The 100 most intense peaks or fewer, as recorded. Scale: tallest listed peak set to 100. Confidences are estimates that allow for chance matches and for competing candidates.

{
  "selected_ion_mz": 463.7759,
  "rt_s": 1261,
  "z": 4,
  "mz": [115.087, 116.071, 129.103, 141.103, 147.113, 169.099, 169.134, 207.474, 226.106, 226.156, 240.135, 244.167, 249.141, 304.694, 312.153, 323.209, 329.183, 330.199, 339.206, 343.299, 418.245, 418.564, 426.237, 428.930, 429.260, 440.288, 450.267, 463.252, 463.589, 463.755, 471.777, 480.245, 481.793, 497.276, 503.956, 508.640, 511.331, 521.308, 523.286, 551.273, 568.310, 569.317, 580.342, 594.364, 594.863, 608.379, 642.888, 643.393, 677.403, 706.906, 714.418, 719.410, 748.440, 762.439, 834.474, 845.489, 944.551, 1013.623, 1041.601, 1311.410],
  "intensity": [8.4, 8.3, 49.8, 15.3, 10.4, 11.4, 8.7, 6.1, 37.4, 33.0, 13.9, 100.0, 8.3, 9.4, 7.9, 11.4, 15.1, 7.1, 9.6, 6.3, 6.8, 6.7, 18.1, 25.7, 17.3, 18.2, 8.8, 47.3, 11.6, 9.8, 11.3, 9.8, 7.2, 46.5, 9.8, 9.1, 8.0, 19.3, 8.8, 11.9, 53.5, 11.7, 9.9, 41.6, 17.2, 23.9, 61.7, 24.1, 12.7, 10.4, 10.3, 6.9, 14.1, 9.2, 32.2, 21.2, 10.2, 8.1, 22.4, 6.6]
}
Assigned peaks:
- y1 +K, 147.113
- y2 +P, 244.167
- y4 +PV, 440.288
- y5 +A, 511.331
- y6 +P, 608.379
- y6++, 304.694
- y8 +PE, 834.474
- y9++ +K, 481.793
- y11++ +PK, 594.364
- y12++ +P, 642.888
- y12+++, 428.930
- y15+++ +PAA, 508.640
- b3 +KAE, 329.183
- b4 +P, 426.237
- b5 +A, 497.276
- b5++, 249.141
- b6 +A, 568.310
- b14++, 706.906
- b15+++ +P, 503.956
- y1-H2O, 129.103
- y2-H2O, 226.156
- y7-H2O, 719.410
- y9-H2O, 944.551
- b3-NH3, 312.153
- b5-NH3, 480.245
- b5-H2O++, 240.135
- internal PA-CO, 141.103
- internal PA, 169.099
- internal PPK, 323.209
- internal PPKKPE, 677.403
- b6 13C, 569.317
- y11++ 13C, 594.863
- y12++ 13C, 643.393
Top hit: KAEPAAPPKKPEPAPVPK (99%)
PTMs: none
Monoisotopic mass: 1851.0618 Da
Cleavages seen: 13 of 17
Source protein: Titin (TTN, A0ABM5EUM0)
Measured neutral mass: 1851.074 Da

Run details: The study's record names Anolis carolinensis and Pogona vitticeps. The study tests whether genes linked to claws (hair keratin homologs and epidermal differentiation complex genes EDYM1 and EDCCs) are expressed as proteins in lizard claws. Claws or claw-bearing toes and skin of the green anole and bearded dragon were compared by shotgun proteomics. Tissue lysed in urea/thiourea/CHAPSO/DTT at 70 °C, homogenized, reduced, alkylated, SP3 bead cleanup, trypsin/LysC digestion, SPE; nano-LC Ultimate 3000 with Orbitrap Exploris 480 and FAIMS. Recorded for this sample: material: back skin. For digestion, trypsin was used. Precursors were fragmented using HCD; instrument: Orbitrap Exploris 480.